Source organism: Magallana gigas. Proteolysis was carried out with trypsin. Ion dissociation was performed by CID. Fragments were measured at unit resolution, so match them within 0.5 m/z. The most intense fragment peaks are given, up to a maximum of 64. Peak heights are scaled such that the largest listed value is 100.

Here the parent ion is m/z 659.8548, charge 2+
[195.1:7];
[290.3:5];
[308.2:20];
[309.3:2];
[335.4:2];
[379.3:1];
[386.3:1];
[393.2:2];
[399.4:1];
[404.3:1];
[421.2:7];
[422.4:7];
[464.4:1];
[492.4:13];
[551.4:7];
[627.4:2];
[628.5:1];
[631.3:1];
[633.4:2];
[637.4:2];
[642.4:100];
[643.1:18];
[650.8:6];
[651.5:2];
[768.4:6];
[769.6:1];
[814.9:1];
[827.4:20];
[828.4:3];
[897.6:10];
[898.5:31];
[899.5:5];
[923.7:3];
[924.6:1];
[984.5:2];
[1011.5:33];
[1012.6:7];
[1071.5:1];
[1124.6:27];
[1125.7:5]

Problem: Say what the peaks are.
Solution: [(195.1, "b2"), (290.3, "b3-H2O"), (308.2, "b3"), (335.4, "y3"), (421.2, "b4"), (422.4, "y4"), (492.4, "b5"), (551.4, "y5"), (627.4, "a6"), (637.4, "b6-H2O"), (650.8, "precursor-H2O^2"), (768.4, "b7"), (827.4, "y7"), (828.4, "y7 13C"), (897.6, "b8"), (898.5, "y8"), (899.5, "y8 13C"), (984.5, "b9"), (1011.5, "y9"), (1012.6, "y9 13C"), (1124.6, "y10"), (1125.7, "y10 13C")]

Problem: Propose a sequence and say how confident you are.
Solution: GHLIAYLESSTK [confident, 99%]

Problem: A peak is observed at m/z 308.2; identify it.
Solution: m/z 308.2 is labelled b3, which refers to the first 3 residues (GHL), charge 1+.